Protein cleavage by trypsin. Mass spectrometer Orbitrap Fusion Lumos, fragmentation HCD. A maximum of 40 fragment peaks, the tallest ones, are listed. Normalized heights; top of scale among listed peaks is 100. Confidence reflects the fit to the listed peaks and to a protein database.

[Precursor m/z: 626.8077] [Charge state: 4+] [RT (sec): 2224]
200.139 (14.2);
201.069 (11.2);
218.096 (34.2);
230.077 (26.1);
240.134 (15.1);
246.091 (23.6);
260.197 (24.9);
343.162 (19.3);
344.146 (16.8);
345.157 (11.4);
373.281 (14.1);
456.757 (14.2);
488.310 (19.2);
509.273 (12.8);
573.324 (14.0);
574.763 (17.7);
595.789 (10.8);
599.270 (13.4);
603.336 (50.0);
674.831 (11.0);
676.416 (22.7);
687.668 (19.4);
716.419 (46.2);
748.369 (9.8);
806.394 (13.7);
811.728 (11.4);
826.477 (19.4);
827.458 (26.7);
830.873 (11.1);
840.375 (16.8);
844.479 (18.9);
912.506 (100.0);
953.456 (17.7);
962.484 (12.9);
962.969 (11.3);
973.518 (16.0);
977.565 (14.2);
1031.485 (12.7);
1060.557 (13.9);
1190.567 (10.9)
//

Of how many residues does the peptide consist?
Number of residues: 22.

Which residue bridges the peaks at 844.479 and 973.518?
The separation is 129.039, consistent with glutamate (E) at residue mass 129.043.

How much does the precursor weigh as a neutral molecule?
2503.202 Da, obtained as 4 × (m/z − 1.00728).

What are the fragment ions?
260.197 y2; 373.281 y3; 488.310 y4; 603.336 y5; 716.419 y6; 844.479 y7; 973.518 y8; 1060.557 y9; 687.668 y18³⁺; 811.728 y21³⁺; 246.091 b2; 345.157 b3; 840.375 b8; 953.456 b9; 830.873 b15²⁺; 826.477 y7-H2O; 827.458 y7-NH3; 218.096 a2; 344.146 int(LDD)

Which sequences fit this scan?
#1 AC[Propionamide]VVHGSDLKDM[Oxidation]TSEQLDDILK | strong

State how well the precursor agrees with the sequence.
Expected m/z 626.8056; deviation +3.3 ppm.